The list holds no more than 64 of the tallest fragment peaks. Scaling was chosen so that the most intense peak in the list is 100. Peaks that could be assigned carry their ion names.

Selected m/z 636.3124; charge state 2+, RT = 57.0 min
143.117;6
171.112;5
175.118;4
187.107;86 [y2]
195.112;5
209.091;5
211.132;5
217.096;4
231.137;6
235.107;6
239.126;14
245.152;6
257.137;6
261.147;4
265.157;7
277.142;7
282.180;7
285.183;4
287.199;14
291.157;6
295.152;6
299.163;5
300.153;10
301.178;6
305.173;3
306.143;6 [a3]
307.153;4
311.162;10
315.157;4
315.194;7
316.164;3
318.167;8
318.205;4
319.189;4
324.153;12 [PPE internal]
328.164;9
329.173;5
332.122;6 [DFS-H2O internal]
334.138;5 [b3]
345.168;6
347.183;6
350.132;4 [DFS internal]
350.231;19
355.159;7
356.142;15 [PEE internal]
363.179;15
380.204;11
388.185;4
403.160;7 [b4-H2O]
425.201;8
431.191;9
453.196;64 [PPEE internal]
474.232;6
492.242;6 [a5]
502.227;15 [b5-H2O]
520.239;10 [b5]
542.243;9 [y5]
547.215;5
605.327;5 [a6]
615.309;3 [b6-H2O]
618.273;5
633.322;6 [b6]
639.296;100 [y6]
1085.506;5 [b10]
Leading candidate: ADFSVIPPEEPA
How sure: probable
Mods: none
Formula: C58H86N12O20
Theoretical neutral mass: 1270.6081 Da
Precursor error: +1.7 ppm
Matched intensity: 54%
Bonds covered: 5 of 11
Residues whose order the peaks leave open: A1-F3, S4-V5, P8-E10, P11-A12

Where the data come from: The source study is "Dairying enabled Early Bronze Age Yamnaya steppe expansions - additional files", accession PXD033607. Dental calculus extracted with a modified single-pot solid-phase-enhanced sample preparation (SP3), trypsin digestion, label-free LC-MS/MS on Q Exactive / Q Exactive HF. Sample details: organism: Homo sapiens; material: dental calculus. The protein sample was treated with trypsin for digestion. Spectra from Q Exactive HF, fragmentation method HCD.